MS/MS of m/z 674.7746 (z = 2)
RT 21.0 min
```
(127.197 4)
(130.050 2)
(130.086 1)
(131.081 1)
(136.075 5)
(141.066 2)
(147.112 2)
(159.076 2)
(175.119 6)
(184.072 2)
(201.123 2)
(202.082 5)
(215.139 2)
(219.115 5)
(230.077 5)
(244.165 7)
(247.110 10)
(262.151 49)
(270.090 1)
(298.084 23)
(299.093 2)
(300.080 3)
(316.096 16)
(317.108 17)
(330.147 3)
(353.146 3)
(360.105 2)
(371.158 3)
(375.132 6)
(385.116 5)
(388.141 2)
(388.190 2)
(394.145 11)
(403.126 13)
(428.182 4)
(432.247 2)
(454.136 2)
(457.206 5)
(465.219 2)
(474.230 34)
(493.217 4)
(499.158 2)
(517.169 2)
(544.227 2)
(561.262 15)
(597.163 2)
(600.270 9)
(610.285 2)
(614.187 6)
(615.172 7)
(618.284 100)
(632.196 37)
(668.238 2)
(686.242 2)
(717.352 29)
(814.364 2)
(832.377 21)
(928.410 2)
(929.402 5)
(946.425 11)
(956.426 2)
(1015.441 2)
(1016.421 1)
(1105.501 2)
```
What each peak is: 175.119 is y1, 262.151 is y2, 474.230 is y4, 561.262 is y5, 618.284 is y6, 717.352 is y7, 832.377 is y8, 946.425 is y9, 316.096 is b3, 403.126 is b4, 517.169 is b5, 632.196 is b6, 457.206 is y4-NH3, 600.270 is y6-H2O, 814.364 is y8-H2O, 928.410 is y9-H2O, 929.402 is y9-NH3, 1015.441 is y10-H2O, 1016.421 is y10-NH3, 298.084 is b3-H2O, 385.116 is b4-H2O, 499.158 is b5-H2O, 614.187 is b6-H2O, 615.172 is b6-NH3, 375.132 is a4, 131.081 is int. AS-CO, 141.066 is int. AS-H2O, 159.076 is int. AS, 184.072 is int. SN-H2O, 202.082 is int. SN, 230.077 is int. ND, 317.108 is int. SND
Sequence: C(pyrocam)TASNDVGSPDSR
Match probability: 70%

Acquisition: Enzyme: trypsin. Fragmentation by HCD.